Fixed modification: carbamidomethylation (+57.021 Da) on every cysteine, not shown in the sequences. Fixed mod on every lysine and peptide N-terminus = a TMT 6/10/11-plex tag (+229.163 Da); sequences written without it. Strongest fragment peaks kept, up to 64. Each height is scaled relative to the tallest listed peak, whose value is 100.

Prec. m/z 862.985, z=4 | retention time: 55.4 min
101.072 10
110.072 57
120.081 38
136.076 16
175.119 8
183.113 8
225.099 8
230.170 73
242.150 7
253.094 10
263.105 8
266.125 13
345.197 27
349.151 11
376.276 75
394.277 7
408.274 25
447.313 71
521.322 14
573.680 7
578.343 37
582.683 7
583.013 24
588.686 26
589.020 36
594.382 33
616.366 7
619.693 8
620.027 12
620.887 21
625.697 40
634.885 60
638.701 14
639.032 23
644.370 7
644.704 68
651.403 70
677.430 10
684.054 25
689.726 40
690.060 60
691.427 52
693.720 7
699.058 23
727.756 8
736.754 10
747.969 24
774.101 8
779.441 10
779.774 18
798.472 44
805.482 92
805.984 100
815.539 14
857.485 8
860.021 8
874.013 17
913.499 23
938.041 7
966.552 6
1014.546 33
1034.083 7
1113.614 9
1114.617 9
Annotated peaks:
101.072,imm. Q
110.072,imm. H
120.081,imm. F
136.076,imm. Y
225.099,internal DH-CO
230.170,tag ion
242.150,internal IQ
253.094,internal DH
263.105,internal DF
266.125,internal HQ
345.197,b1
349.151,internal QGY
376.276,y1
408.274,b3^2
447.313,y2
521.322,b5^2
578.343,b6^2
583.013,b11^3
594.382,y3
625.697,b12^3
634.885,b7^2
644.704,b13^3
651.403,y4
691.427,b8^2
699.058,b14^3
736.754,b15^3
747.969,b9^2
779.441,b16^3
779.774,b16^3 isotope
798.472,y5
805.482,b10^2
805.984,b10^2 isotope
815.539,b3
874.013,b11^2
913.499,y6
938.041,b12^2
966.552,b13^2
1014.546,y7
1113.614,y8
1114.617,y8 isotope
Peptide call: DLKPENLLIDHQGYIQVTDFGFAK [firm]
PTMs: only the fixed ones
Chemical formula: C151[13C]12H253N34[15N]3O44
From protein: cAMP-dependent protein kinase catalytic subunit beta (Prkacb, P68181)
Taxon: Mus musculus
Residues whose order the peaks leave open: L2-K3, P4-E5

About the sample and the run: The sample derives from Mus musculus. Sample conditions: strain: C57BL/6 background; material: tibialis anterior muscle; health: mixed: healthy and Duchenne muscular dystrophy models; time: 16 weeks of age; multiplexed genotypes: wild type, mdx, mdx52 (3 mice each); fraction: IEF fraction 52. The proteins underwent trypsin digestion. The instrument was Q Exactive, and the fragmentation method was HCD.